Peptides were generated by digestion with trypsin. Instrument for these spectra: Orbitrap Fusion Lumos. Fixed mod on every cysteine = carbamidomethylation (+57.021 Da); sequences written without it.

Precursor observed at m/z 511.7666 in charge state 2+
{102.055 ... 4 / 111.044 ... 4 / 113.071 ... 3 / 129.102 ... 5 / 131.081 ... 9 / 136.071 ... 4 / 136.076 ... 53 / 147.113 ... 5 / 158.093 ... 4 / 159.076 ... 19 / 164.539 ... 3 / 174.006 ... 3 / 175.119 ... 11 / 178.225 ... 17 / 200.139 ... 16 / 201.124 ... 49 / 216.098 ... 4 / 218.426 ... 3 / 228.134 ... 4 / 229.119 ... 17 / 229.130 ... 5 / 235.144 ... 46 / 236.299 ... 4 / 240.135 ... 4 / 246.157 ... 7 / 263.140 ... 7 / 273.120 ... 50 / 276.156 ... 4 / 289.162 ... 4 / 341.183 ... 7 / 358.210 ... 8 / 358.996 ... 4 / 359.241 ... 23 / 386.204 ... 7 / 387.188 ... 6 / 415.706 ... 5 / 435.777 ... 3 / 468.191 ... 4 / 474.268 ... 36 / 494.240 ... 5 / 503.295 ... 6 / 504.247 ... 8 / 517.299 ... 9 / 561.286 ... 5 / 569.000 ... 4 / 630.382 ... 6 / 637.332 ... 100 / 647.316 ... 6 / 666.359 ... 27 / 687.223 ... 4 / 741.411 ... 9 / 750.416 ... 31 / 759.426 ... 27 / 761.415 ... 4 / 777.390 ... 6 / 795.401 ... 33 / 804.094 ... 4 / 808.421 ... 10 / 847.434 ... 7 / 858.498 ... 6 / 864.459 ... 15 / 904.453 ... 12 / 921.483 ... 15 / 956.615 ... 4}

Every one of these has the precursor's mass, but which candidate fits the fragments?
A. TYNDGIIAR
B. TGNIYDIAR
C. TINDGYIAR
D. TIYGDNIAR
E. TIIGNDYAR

TGNIYDIAR, choice B. Ion types: b and y; matched: 5 for A, 11 for B, 5 for C, 5 for D and 4 for E.

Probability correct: 0.99
Ion assignments: 131.081 (a2); 136.076 (Y immonium); 158.093 (y1-NH3); 159.076 (b2); 175.119 (y1); 200.139 (int NI-CO); 201.124 (int DI-CO); 228.134 (int NI); 229.119 (int DI); 229.130 (y2-NH3); 246.157 (y2); 273.120 (b3); 358.210 (a4); 359.241 (y3); 386.204 (b4); 474.268 (y4); 637.332 (y5); 750.416 (y6); 847.434 (y7-NH3); 864.459 (y7); 904.453 (y8-NH3); 921.483 (y8)
Further peaks fit a co-eluting peptide: YVELIQEK (2+), giving 147.113 (y1); 263.140 (b2); 276.156 (y2); 517.299 (y4); 630.382 (y5); 759.426 (y6); 858.498 (y7)